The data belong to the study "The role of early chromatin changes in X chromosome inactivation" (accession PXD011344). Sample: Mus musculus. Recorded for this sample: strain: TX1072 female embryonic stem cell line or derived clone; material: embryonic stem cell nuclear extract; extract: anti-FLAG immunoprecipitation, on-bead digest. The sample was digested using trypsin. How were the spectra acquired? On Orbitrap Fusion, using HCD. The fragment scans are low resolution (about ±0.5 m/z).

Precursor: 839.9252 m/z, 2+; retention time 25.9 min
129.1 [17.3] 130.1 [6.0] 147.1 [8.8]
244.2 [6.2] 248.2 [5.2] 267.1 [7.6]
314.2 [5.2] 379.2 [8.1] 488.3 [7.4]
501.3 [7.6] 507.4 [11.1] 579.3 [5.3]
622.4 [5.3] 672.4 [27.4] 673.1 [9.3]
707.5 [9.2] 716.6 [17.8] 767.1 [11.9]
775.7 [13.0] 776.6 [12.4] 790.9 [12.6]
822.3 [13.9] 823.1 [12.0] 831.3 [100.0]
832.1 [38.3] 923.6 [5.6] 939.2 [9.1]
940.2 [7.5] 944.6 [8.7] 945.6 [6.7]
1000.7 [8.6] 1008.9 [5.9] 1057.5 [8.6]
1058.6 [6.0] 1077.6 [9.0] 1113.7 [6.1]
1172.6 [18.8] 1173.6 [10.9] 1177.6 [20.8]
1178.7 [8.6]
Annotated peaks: y1 at 147.1 | y2 at 248.2 | y3 at 379.2 | y4 at 507.4 | y5 at 622.4 | y14(2+) at 775.7 | b4 at 488.3 | b6 at 672.4 | b9 at 944.6 | b10 at 1057.5 | b11 at 1172.6 | b13(2+) at 716.6 | y1-H2O at 129.1 | prec-H2O(2+) at 831.3 | b9 13C at 945.6 | b10 13C at 1058.6 | b11 13C at 1173.6
Top candidate: ERSDALNSAIDKMTK
ID confidence: 0.99
Monoisotopic mass: 1677.8356 Da; Share of listed intensity explained: 54%; Bonds covered: 9 of 14; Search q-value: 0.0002; Protein match: Catenin alpha-1 (Ctnna1, P26231); Protein positions: 359-373; Organism: Mus musculus